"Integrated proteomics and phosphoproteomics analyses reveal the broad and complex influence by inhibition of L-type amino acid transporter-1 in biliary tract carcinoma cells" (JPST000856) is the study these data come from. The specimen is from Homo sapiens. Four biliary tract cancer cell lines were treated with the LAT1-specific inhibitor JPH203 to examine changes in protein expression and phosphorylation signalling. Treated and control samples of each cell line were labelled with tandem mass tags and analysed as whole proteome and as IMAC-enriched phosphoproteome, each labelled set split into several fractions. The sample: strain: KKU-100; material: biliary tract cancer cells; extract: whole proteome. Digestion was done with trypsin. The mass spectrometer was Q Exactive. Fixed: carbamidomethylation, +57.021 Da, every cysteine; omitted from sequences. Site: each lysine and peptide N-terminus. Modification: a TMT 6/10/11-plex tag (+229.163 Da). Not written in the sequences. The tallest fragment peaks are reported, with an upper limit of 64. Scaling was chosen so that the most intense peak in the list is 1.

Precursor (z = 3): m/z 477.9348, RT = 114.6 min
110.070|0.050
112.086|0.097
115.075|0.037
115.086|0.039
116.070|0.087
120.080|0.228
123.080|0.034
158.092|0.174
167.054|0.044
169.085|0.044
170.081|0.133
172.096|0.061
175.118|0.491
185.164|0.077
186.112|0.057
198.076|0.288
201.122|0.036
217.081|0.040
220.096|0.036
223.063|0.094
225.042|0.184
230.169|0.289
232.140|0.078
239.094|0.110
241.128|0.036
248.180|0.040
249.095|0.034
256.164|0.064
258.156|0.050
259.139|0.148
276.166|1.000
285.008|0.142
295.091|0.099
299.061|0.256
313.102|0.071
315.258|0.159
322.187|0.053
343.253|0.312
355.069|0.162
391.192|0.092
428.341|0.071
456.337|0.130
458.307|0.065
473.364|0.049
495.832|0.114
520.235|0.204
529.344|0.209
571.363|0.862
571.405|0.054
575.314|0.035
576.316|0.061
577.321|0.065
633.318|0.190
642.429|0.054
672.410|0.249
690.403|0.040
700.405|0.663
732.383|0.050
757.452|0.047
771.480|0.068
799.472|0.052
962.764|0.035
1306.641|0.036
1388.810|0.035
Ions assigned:
112.086: R-NH3 immonium
158.092: y1-NH3+
175.118: y1+
217.081: int(DT)
230.169: cleaved tag
258.156: y2-H2O+
259.139: y2-NH3+
276.166: y2+
315.258: a1+
343.253: b1+
391.192: y3+
428.341: a2+
456.337: b2+
520.235: y4+
571.363: b3+
633.318: y5+
672.410: a4+
700.405: b4+
732.383: y6+
771.480: a5+
799.472: b5+
Sequences that fit:
- LIDEVIEDTR: 99%
PTMs: only the fixed ones | Molecular formula: C59[13C]4H107N14[15N]O22 | Matched intensity: 60% | Bond coverage: 9 of 9 | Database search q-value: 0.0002 | Taxon: Homo sapiens | Observed mass: 1430.783 Da